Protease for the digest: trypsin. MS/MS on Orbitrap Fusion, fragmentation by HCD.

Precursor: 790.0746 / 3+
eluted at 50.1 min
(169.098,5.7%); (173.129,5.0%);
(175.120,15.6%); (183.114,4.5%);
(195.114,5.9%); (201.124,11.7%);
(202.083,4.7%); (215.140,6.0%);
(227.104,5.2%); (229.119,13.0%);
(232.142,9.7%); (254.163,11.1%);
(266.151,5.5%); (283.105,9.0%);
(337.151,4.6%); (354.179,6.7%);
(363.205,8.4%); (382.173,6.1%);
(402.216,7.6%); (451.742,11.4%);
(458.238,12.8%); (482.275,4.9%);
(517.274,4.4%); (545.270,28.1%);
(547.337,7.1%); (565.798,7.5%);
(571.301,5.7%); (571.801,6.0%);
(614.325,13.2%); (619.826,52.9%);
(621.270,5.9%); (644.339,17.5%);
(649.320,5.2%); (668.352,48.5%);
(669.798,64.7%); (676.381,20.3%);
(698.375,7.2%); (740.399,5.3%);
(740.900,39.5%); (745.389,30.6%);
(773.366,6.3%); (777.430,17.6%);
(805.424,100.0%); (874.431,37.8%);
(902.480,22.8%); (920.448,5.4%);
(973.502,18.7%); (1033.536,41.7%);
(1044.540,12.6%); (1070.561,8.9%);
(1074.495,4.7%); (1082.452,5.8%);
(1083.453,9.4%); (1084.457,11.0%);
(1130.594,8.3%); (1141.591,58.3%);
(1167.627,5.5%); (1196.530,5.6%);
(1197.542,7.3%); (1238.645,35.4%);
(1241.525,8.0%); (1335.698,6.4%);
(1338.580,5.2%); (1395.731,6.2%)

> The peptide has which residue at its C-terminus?
The residue is arginine (R).

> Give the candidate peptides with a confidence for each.
LDPRPPVEEPPPAVETVSPEGR
P(correct): 98%
Also possible: none

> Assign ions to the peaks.
169.10  int. PA
175.12  y1+
195.11  int. PP
201.12  a2+
227.10  int. EP
229.12  b2+
232.14  y2+
254.16  int. PR
266.15  int. PPA
363.21  int. PPPA
458.24  y4+
482.28  b4+
517.27  b9++
545.27  y5+
547.34  int. PRPPV
565.80  b10++
571.30  y11++
571.80  y11++ iso1
614.33  b11++
619.83  y12++
644.34  y6+
649.32  int. PPVEEP
668.35  y13++
676.38  b6+
698.38  b13++
745.39  y7+
874.43  y8+
973.50  y9+
1033.54  b9+
1044.54  y10+
1070.56  y20++
1130.59  b10+
1141.59  y11+
1238.65  y12+
1335.70  y13+
1395.73  b13+

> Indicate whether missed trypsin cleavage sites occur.
No site was missed.